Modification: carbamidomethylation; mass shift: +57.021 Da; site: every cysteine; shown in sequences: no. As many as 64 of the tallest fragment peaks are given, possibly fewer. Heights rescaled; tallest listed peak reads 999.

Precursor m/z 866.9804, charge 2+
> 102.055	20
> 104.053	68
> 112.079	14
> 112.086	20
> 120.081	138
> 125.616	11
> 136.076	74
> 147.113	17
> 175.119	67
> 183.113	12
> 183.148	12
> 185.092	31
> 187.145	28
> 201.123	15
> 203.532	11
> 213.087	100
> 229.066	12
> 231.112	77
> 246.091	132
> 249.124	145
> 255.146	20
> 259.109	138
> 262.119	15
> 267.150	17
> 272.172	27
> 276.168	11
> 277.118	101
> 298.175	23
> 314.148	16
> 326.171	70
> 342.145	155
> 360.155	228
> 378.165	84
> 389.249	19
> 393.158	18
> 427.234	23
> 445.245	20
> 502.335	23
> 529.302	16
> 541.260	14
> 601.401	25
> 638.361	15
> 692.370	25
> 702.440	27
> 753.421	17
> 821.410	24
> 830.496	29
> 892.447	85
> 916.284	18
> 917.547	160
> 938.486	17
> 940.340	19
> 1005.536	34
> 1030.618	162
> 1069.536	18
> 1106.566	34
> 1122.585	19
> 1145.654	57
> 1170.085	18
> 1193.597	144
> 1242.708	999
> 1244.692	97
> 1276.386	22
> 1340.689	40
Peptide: EFTLPDISQTVILTR
Certainty: high, 99%
PTMs: none
Molecular formula: C78H129N19O25
Theoretical neutral mass: 1731.9407 Da
Bonds covered: 13 of 14
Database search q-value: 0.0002
Protein match: Precorrin-4 C(11)-methyltransferase (cobM, S5ZYI0)
Measured neutral mass: 1731.946 Da
Residues the ladder does not order: E1-F2
Peak labels:
1242.708	y11
360.155	b3-H2O
1030.618	y9
917.547	y8
249.124	a2
259.109	b2-H2O
120.081	imm F
277.118	b2
213.087	internal PD
378.165	b3
326.171	internal LPD
175.119	y1
1145.654	y10
185.092	internal PD-CO
830.496	y7
702.440	y6
601.401	y5
502.335	y4
102.055	a1
112.086	imm R-NH3
389.249	y3
201.123	internal IS
541.260	internal PDISQ
183.113	internal IS-H2O
276.168	y2
Probably mixed in: MNFFSTIAEYGSLPR, charge 2, m/z 866.92; its peaks: b2 246.091, y2 272.172, b3 393.158, y6 692.370, y7 821.410, y8 892.447, y9 1005.536, y12 1340.689

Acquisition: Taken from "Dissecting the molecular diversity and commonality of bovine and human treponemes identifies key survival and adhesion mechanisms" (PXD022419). The sample: organism: Treponema pedis; material: cell pellet. Protease for the digest: trypsin. Spectra from Q Exactive.